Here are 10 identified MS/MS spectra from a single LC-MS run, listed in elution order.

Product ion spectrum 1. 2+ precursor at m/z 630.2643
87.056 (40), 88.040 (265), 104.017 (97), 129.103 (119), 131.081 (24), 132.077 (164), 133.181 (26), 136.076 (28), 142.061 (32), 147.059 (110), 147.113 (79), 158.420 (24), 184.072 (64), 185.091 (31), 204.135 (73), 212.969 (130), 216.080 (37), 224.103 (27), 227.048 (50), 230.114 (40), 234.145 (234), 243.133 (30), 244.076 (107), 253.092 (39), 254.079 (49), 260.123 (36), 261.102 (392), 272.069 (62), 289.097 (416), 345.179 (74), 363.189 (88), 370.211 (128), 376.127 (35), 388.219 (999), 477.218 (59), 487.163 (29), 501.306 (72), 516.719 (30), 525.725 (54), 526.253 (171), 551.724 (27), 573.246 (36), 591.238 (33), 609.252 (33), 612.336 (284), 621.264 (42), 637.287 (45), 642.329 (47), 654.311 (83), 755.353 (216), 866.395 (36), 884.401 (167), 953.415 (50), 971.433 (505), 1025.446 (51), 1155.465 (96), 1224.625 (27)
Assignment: NC[Propionamide]SETQYESK
Certainty: near certain, 99%
Mods: propionamide on C2; Cleavages seen: 9 of 9
Annotated peaks: 87.06 [a1]; 129.10 [y1-H2O]; 136.08 [imm. Y]; 147.11 [y1]; 230.11 [int(TQ)]; 234.15 [y2]; 261.10 [a2]; 272.07 [b2-NH3]; 289.10 [b2]; 345.18 [y3-H2O]; 363.19 [y3]; 376.13 [b3]; 477.22 [y8-H2O++]; 487.16 [b4-H2O]; 526.25 [y4]; 573.25 [y9++]; 621.26 [precursor-H2O++]; 637.29 [y5-NH3]; 654.31 [y5]; 755.35 [y6]; 866.40 [y7-H2O]; 884.40 [y7]; 953.42 [y8-H2O]; 971.43 [y8]

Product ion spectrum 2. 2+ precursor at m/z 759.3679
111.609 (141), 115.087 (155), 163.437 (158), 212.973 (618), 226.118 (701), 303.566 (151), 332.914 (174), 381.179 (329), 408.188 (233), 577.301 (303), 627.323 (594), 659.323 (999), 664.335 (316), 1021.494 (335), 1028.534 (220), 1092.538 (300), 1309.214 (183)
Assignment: EAPQATQQSPVSM[Oxidation]K
Certainty: very likely, 90%
Mods: oxidation on M13; Cleavages seen: 6 of 13
Annotated peaks: 226.12 [int(PQ)]; 381.18 [y3]; 408.19 [b4-H2O]; 577.30 [y5]; 627.32 [y12-CH4SO++]; 659.32 [y12++]; 664.34 [y6]; 1021.49 [y9]; 1028.53 [y10-CH4SO]; 1092.54 [y10]

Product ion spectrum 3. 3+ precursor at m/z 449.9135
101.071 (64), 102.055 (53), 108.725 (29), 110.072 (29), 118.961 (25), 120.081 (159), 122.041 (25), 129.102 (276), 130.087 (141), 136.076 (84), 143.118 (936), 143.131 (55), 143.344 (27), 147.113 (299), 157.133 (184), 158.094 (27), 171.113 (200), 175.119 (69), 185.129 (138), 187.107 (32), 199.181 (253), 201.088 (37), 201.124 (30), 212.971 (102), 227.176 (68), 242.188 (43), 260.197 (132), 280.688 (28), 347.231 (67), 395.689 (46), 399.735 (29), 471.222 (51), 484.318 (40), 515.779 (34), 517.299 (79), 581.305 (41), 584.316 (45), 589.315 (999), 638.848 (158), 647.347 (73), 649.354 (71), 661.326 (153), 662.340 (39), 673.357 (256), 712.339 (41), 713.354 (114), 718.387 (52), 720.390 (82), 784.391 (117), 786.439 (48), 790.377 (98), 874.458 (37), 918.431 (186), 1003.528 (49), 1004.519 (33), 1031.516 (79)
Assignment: AVFRIEDEQLK
Certainty: near certain, 99%
Mods: none; Cleavages seen: 7 of 10
Annotated peaks: 101.07 [imm. Q]; 102.06 [imm. E]; 120.08 [imm. F]; 129.10 [y1-H2O]; 130.09 [y1-NH3]; 143.12 [a2]; 147.11 [y1]; 171.11 [b2]; 242.19 [y2-H2O]; 260.20 [y2]; 515.78 [y8++]; 517.30 [y4]; 589.32 [y9++]; 638.85 [y10++]; 874.46 [y7]

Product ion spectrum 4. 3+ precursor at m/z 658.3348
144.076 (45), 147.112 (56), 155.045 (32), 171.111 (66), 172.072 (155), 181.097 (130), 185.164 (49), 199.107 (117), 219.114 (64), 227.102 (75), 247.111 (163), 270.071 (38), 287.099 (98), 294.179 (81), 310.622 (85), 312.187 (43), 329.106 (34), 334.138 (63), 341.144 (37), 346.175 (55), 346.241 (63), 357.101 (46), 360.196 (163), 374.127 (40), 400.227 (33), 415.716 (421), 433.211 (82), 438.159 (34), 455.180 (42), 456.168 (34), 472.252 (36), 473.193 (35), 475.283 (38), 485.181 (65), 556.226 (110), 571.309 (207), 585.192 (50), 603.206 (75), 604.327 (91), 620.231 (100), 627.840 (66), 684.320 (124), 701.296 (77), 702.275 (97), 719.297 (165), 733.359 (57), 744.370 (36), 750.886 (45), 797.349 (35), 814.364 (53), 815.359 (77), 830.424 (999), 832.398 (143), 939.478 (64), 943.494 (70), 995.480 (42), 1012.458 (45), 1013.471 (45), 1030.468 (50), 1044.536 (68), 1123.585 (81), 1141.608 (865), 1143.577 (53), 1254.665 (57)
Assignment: NGDSVM[Oxidation]VLPTIPEEEAKK
Certainty: near certain, 99%
Mods: oxidation on M6; Cleavages seen: 15 of 17
Annotated peaks: 144.08 [a2]; 147.11 [y1]; 155.05 [b2-NH3]; 171.11 [int(PT-CO)]; 172.07 [b2]; 181.10 [int(PT-H2O)]; 199.11 [int(PT)]; 219.11 [int(VM[Oxidation]-CO)]; 227.10 [int(PE)]; 247.11 [int(VM[Oxidation])]; 270.07 [b3-NH3]; 287.10 [b3]; 294.18 [int(LPT-H2O)]; 312.19 [int(LPT)]; 334.14 [int(SVM[Oxidation])]; 346.18 [int(VM[Oxidation]V)]; 346.24 [y3]; 357.10 [b4-NH3]; 374.13 [b4]; 415.72 [y7++]; 433.21 [int(SVM[Oxidation]V)]; 455.18 [b5-H2O]; 456.17 [b5-NH3]; 472.25 [y8++]; 473.19 [b5]; 475.28 [y4]; 485.18 [int(PEEE)]; 571.31 [y10++]; 603.21 [b6-NH3]; 604.33 [y5]; 620.23 [b6]; 627.84 [y11++]; 701.30 [b7-H2O]; 702.28 [b7-NH3]; 719.30 [b7]; 733.36 [y6]; 750.89 [y13++]; 814.36 [b8-H2O]; 815.36 [b8-NH3]; 830.42 [y7]; 832.40 [b8]; 943.49 [y8]; 1012.46 [b10-H2O]; 1013.47 [b10-NH3]; 1030.47 [b10]; 1044.54 [y9]; 1123.59 [y10-H2O]; 1141.61 [y10]; 1143.58 [b11]; 1254.67 [y11]

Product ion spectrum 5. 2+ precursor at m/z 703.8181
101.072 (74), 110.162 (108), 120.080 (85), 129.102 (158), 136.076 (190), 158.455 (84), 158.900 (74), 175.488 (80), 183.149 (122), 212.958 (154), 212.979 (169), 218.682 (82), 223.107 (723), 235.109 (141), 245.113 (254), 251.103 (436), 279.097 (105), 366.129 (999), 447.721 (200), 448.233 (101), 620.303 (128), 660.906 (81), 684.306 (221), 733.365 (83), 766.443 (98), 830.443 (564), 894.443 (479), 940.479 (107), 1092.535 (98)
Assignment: SYDFPIGM[Oxidation]SM[Oxidation]VK
Certainty: very likely, 90%
Mods: oxidation on M8 and oxidation on M10; Cleavages seen: 4 of 11
Annotated peaks: 120.08 [imm. F]; 129.10 [y1-H2O]; 136.08 [imm. Y]; 223.11 [a2]; 251.10 [b2]; 279.10 [int(YD)]; 366.13 [b3]; 447.72 [y8++]; 620.30 [y6-CH4SO]; 684.31 [y6]; 830.44 [y8-CH4SO]; 894.44 [y8]; 1092.54 [y10-CH4SO]

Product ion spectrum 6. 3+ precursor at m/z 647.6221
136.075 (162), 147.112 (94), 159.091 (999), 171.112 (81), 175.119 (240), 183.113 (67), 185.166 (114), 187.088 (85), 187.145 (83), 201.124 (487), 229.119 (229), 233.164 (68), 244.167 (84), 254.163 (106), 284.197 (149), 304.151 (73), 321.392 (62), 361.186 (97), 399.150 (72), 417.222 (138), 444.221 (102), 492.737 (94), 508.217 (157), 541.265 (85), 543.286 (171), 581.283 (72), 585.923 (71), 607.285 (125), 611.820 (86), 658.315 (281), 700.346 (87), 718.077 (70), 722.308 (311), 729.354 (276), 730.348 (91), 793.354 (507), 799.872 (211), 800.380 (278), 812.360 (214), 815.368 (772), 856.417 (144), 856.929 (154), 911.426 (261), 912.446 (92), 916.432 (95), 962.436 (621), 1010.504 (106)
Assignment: RPYPGEDFWADVM[Oxidation]ADR
Certainty: near certain, 99%
Mods: oxidation on M13; Cleavages seen: 11 of 15
Annotated peaks: 136.08 [imm. Y]; 159.09 [imm. W]; 175.12 [y1]; 254.16 [b2]; 304.15 [y5++]; 361.19 [y3]; 399.15 [int(PGED)]; 417.22 [b3]; 444.22 [y4-CH4SO]; 508.22 [y4]; 543.29 [y5-CH4SO]; 607.29 [y5]; 658.32 [y6-CH4SO]; 700.35 [b6]; 722.31 [y6]; 729.35 [y7-CH4SO]; 793.35 [y7]; 815.37 [b7]; 962.44 [b8]

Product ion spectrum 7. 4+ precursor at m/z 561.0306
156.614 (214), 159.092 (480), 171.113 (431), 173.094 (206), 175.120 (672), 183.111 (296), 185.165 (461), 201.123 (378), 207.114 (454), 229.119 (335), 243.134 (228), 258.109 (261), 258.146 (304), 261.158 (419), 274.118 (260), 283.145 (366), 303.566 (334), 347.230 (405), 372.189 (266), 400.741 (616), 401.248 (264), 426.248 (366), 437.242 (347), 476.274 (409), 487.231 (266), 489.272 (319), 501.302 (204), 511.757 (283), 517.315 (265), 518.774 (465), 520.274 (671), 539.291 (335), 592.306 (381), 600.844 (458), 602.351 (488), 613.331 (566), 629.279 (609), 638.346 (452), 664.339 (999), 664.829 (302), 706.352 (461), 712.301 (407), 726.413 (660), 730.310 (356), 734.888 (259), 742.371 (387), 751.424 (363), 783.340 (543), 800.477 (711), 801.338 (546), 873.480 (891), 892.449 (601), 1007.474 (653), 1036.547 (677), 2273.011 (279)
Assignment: SQEHFTALGSFYFLHESLK
Certainty: near certain, 99%
Mods: none; Cleavages seen: 11 of 18
Annotated peaks: 258.15 [int(LGS)]; 347.23 [y3]; 437.24 [y7++]; 476.27 [y4]; 518.77 [y8++]; 592.31 [y9++]; 613.33 [y5]; 629.28 [b5]; 664.34 [y11++]; 712.30 [b6-H2O]; 726.41 [y6]; 730.31 [b6]; 783.34 [b7-H2O]; 801.34 [b7]; 873.48 [y7]; 1036.55 [y8]

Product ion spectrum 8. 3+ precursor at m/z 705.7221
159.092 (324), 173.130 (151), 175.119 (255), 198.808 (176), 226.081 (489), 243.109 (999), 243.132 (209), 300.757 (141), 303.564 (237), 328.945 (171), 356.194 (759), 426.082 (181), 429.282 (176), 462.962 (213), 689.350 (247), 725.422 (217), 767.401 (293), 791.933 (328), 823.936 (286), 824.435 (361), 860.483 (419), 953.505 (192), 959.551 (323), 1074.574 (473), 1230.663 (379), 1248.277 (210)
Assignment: NQLILGVM[Oxidation]GVDVSLEDIKR
Certainty: near certain, 99%
Mods: oxidation on M8; Cleavages seen: 10 of 18
Annotated peaks: 175.12 [y1]; 226.08 [b2-NH3]; 243.11 [b2]; 243.13 [int(LE)]; 356.19 [b3]; 689.35 [y12++]; 767.40 [y14++]; 823.94 [y15++]; 824.44 [y15++ isotope]; 860.48 [y7]; 959.55 [y8]; 1074.57 [y9]; 1230.66 [y11]

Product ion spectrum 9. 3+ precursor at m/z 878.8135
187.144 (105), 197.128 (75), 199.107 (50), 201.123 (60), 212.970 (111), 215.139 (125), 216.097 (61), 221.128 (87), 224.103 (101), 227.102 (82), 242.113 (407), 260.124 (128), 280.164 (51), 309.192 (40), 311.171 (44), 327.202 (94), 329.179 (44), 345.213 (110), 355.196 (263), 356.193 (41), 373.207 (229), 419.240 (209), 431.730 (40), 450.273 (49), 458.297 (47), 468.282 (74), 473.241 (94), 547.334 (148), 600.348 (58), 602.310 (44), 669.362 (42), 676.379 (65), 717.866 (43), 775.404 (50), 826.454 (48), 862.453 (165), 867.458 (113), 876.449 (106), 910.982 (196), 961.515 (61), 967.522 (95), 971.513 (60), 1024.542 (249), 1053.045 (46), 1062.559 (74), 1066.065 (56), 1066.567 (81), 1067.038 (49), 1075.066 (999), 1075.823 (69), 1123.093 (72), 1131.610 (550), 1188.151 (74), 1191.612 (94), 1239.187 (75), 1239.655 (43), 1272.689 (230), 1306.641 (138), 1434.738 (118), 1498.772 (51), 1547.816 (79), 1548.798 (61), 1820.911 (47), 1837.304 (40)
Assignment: GTTLITNLSSVLKDETVWEKPFR
Certainty: near certain, 99%
Mods: none; Cleavages seen: 17 of 22
Annotated peaks: 187.14 [int(TL-CO)]; 197.13 [int(TL-H2O)]; 201.12 [int(LS)]; 215.14 [int(TL)]; 216.10 [int(TN)]; 242.11 [b3-H2O]; 260.12 [b3]; 311.17 [int(ITN-H2O)]; 329.18 [int(ITN)]; 345.21 [a4]; 355.20 [b4-H2O]; 373.21 [b4]; 419.24 [y3]; 431.73 [y6++]; 468.28 [b5-H2O]; 547.33 [y4]; 676.38 [y5]; 717.87 [y11++]; 862.45 [y6]; 867.46 [y14++]; 910.98 [y15++]; 961.52 [y7]; 967.52 [y16++]; 971.51 [b10-NH3]; 1024.54 [y17++]; 1062.56 [y8]; 1066.07 [y18-H2O++]; 1066.57 [y18-H2O++ isotope]; 1075.07 [y18++]; 1123.09 [y19-NH3++]; 1131.61 [y19++]; 1188.15 [y20++]; 1191.61 [y9]; 1306.64 [y10]; 1434.74 [y11]; 1547.82 [y12]

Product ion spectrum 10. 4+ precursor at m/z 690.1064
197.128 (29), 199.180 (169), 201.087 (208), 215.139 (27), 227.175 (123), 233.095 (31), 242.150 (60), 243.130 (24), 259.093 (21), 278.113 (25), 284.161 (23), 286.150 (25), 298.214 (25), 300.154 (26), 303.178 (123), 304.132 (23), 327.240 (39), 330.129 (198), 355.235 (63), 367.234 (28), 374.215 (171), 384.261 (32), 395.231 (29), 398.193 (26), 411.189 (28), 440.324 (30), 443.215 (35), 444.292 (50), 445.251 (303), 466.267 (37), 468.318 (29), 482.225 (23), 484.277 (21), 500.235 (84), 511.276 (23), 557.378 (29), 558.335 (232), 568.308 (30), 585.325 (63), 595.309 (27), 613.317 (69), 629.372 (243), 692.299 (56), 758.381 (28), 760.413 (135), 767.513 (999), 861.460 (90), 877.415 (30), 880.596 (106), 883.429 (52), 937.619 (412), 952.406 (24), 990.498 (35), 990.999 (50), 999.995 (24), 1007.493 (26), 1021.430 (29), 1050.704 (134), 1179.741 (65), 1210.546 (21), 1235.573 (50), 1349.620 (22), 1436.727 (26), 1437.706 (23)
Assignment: ILAGLYNPGDGHIDPYSLTMALAAGAR
Certainty: very likely, 90%
Mods: none; Cleavages seen: 12 of 26
Annotated peaks: 199.18 [a2]; 227.18 [b2]; 242.15 [int(LAG)]; 286.15 [y3-NH3]; 298.21 [b3]; 303.18 [y3]; 304.13 [int(TMA)]; 327.24 [a4]; 355.24 [b4]; 374.22 [y4]; 440.32 [a5]; 445.25 [y5]; 468.32 [b5]; 558.34 [y6]; 629.37 [y7]; 758.38 [b15-H2O++]; 760.41 [y8]; 861.46 [y9]; 883.43 [b17-H2O++]; 990.50 [b19-H2O++]; 991.00 [b19-H2O++ isotope]; 1436.73 [b14]
Likely co-fragmented peptide: AEELGLPILGVLR, charge 2, m/z 690.42; its peaks: 201.09 [b2]; 330.13 [b3]; 443.22 [b4]; 444.29 [y4]; 500.24 [b5]; 557.38 [y5]; 613.32 [b6]; 767.51 [y7]; 880.60 [y8]; 937.62 [y9]; 1050.70 [y10]; 1179.74 [y11]

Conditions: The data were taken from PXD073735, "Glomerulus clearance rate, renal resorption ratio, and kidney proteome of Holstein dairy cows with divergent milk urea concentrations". The sample was taken from Bos taurus. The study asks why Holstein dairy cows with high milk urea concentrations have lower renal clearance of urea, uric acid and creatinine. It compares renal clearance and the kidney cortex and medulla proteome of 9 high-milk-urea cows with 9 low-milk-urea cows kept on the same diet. Digestion enzyme: trypsin. The instrument was Q Exactive HF.